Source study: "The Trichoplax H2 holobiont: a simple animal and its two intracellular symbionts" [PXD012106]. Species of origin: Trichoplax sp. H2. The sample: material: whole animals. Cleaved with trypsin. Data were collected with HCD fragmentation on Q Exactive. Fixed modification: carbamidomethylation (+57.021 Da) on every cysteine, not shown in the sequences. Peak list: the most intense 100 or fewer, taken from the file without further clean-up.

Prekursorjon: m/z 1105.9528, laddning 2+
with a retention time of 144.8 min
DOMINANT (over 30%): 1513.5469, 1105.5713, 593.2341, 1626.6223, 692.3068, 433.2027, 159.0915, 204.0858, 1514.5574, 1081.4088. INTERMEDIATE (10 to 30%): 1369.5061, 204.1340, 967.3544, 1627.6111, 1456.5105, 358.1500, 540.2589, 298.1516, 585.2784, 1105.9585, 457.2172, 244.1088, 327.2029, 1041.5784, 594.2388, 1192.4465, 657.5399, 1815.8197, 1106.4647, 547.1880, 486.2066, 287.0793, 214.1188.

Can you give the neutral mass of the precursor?
The neutral mass is 2209.891 Da, from (m/z − 1.00728) × 2.

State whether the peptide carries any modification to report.
No modifications to list.

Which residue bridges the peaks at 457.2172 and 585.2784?
Observed 128.0612, residue mass 128.0586, matched to glutamine (Q).

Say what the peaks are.
ion	m/z
y2 +GK	204.1340
y4 +ND	433.2027
y5 +C	593.2341
y6 +V	692.3068
y8 +CD	967.3544
y9 +N	1081.4088
y11 +CQ	1369.5061
y12 +S	1456.5105
y13 +G	1513.5469
y14 +L	1626.6223
b3 +VGG	214.1188
b5 +GW	457.2172
b6 +Q	585.2784
y10-NH3	1192.4465
p²⁺	1105.9585
GW internal	244.1088
GGGW internal	358.1500
imm(W)	159.0915
y5+i	594.2388
p²⁺+i	1106.4647
y13+i	1514.5574

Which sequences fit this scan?
VGGGWQLGSCQNCDVCNDGK 99%

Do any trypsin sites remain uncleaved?
No.

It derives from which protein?
Enoyl reductase (ER) domain-containing protein (TRIADDRAFT_60455, B3S894, Trichoplax adhaerens), residues 80 to 99; the same sequence is also encoded elsewhere (other genes: 2).

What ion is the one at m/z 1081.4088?
The ion y9 gives the peak at m/z 1081.4088; it corresponds to the last 9 residues (NCDVCNDGK), charge 1+.